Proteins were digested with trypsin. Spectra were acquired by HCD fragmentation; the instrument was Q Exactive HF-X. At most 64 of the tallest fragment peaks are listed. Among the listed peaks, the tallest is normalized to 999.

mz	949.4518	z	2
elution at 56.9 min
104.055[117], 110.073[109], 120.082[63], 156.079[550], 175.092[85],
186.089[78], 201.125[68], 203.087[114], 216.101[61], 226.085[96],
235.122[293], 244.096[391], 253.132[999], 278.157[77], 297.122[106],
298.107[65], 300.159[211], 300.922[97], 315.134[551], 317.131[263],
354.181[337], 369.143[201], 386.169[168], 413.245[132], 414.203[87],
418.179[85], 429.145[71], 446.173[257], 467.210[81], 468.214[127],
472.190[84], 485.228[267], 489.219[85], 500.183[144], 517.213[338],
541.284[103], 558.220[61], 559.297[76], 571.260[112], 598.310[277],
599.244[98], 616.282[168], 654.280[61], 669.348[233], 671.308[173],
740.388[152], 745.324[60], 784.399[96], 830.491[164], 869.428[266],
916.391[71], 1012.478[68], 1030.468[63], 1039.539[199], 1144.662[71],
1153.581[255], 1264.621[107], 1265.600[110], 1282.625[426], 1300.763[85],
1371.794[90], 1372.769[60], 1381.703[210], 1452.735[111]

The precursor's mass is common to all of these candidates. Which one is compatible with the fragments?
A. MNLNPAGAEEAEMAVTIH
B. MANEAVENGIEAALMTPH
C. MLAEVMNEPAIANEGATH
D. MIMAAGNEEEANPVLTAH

Candidate B. Match counts for b and y ions: 1 for A, 19 for B, 1 for C and 1 for D.

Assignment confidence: 0.99
Peak labels:
M immonium	104.055
H immonium	110.073
y1	156.079
a2	175.092
internal AN	186.089
b2	203.087
internal NE-CO	216.101
internal NE-H2O	226.085
y2-H2O	235.122
internal NE	244.096
y2	253.132
internal ANE-H2O	297.122
internal EAV	300.159
internal ANE	315.134
b3	317.131
y3	354.181
internal ANEA	386.169
internal NEAV	414.203
a4	418.179
b4-NH3	429.145
b4	446.173
y4-H2O	467.210
y4	485.228
a5	489.219
b5-NH3	500.183
b5	517.213
y5	598.310
b6	616.282
y6	669.348
y7	740.388
b7	745.324
y8	869.428
b9	916.391
y10	1039.539
y11	1153.581
y12-H2O	1264.621
y12-NH3	1265.600
y12	1282.625
y13	1381.703
y14	1452.735